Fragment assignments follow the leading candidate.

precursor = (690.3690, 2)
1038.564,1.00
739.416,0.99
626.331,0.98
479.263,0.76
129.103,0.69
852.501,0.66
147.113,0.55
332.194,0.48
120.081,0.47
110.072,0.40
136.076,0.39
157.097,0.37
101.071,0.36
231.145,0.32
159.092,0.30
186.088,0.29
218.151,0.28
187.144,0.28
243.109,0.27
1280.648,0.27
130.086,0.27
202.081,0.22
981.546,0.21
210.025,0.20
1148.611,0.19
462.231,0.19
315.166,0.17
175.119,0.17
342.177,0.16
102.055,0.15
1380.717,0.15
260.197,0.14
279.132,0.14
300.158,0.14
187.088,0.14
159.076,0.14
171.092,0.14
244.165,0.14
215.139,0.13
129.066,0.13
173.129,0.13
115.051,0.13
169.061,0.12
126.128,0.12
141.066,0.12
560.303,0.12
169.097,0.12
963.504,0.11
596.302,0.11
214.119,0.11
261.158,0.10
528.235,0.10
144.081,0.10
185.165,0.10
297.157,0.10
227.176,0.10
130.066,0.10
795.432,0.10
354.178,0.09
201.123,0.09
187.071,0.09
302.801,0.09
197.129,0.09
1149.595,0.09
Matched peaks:
147.113,y1
218.151,y2
332.194,y3
479.263,y4
626.331,y5
739.416,y6
852.501,y7
981.546,y8
1038.564,y9
157.097,b2
214.119,b3
342.177,b4
130.086,y1-NH3
201.123,y2-NH3
315.166,y3-NH3
462.231,y4-NH3
1148.611,y10-H2O
1149.595,y10-NH3
129.103,a2
115.051,int(GG)
159.076,int(GE-CO)
169.061,int(GE-H2O)
186.088,int(GQ)
187.071,int(GE)
227.176,int(IL)
243.109,int(GGQ)
261.158,int(LF)
300.158,int(GEI)
101.071,immonium Q
102.055,immonium E
120.081,immonium F
Possible identities:
#1 VGGQGEILFFNAK - near certain
Modifications: none | Elemental formula: C64H98N16O18 | Calculated monoisotopic mass: 1378.7245 Da | Precursor error: -0.8 ppm | Matched intensity: 66% | Backbone bonds with an ion: 11 of 12 | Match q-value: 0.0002 | Order not fixed by the main ion series: V1-G2

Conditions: Peptides were produced with trypsin as the protease. Peaks come from MaxQuant's processed lists, in which most multiply charged fragments are given as 1+.